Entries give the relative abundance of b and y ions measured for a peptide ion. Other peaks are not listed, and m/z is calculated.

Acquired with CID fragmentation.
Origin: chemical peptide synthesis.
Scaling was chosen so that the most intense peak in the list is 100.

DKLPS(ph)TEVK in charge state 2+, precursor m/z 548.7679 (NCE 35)
moz 244.129, abundance 30, annotation b2
moz 246.181, abundance 23, annotation y2
moz 311.136, abundance 2, annotation b5²⁺
moz 322.139, abundance 5, annotation y5²⁺
moz 357.213, abundance 53, annotation b3
moz 370.665, abundance 2, annotation y6²⁺
moz 375.224, abundance 2, annotation y3
moz 427.207, abundance 3, annotation y7²⁺
moz 454.266, abundance 40, annotation b4
moz 475.715, abundance 2, annotation b8²⁺
moz 476.271, abundance 10, annotation y4
moz 491.254, abundance 100, annotation y8²⁺
moz 621.264, abundance 1, annotation b5
moz 643.270, abundance 36, annotation y5
moz 722.312, abundance 4, annotation b6
moz 740.323, abundance 60, annotation y6
moz 851.355, abundance 11, annotation b7
moz 853.407, abundance 29, annotation y7
moz 950.423, abundance 6, annotation b8

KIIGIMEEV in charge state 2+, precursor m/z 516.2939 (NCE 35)
moz 242.186, abundance 3, annotation b2
moz 247.129, abundance 8, annotation y2
moz 328.712, abundance 5, annotation b6²⁺
moz 355.270, abundance 17, annotation b3
moz 376.171, abundance 5, annotation y3
moz 393.233, abundance 1, annotation b7²⁺
moz 412.292, abundance 3, annotation b4
moz 457.754, abundance 20, annotation b8²⁺
moz 507.212, abundance 95, annotation y4
moz 525.376, abundance 100, annotation b5
moz 620.296, abundance 1, annotation y5
moz 656.416, abundance 12, annotation b6
moz 677.317, abundance 15, annotation y6
moz 785.459, abundance 16, annotation b7
moz 790.401, abundance 10, annotation y7
moz 914.502, abundance 24, annotation b8

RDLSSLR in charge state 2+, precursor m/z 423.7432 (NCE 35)
moz 175.119, abundance 97, annotation y1
moz 272.135, abundance 47, annotation b2
moz 280.145, abundance 1, annotation b5²⁺
moz 288.203, abundance 9, annotation y2
moz 336.687, abundance 2, annotation b6²⁺
moz 345.693, abundance 9, annotation y6²⁺
moz 375.235, abundance 10, annotation y3
moz 385.219, abundance 15, annotation b3
moz 462.267, abundance 24, annotation y4
moz 472.251, abundance 15, annotation b4
moz 559.283, abundance 55, annotation b5
moz 575.351, abundance 93, annotation y5
moz 672.367, abundance 100, annotation b6
moz 690.378, abundance 56, annotation y6

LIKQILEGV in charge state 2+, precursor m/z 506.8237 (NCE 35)
moz 175.108, abundance 18, annotation y2
moz 227.175, abundance 27, annotation b2
moz 242.168, abundance 4, annotation b4²⁺
moz 304.150, abundance 13, annotation y3
moz 355.270, abundance 4, annotation b3
moz 393.740, abundance 13, annotation y7²⁺
moz 417.234, abundance 36, annotation y4
moz 419.773, abundance 18, annotation b7²⁺
moz 448.284, abundance 78, annotation b8²⁺
moz 450.282, abundance 4, annotation y8²⁺
moz 483.329, abundance 27, annotation b4
moz 530.318, abundance 4, annotation y5
moz 596.413, abundance 40, annotation b5
moz 658.377, abundance 11, annotation y6
moz 709.497, abundance 47, annotation b6
moz 786.472, abundance 100, annotation y7
moz 838.540, abundance 49, annotation b7
moz 895.561, abundance 18, annotation b8
moz 899.556, abundance 7, annotation y8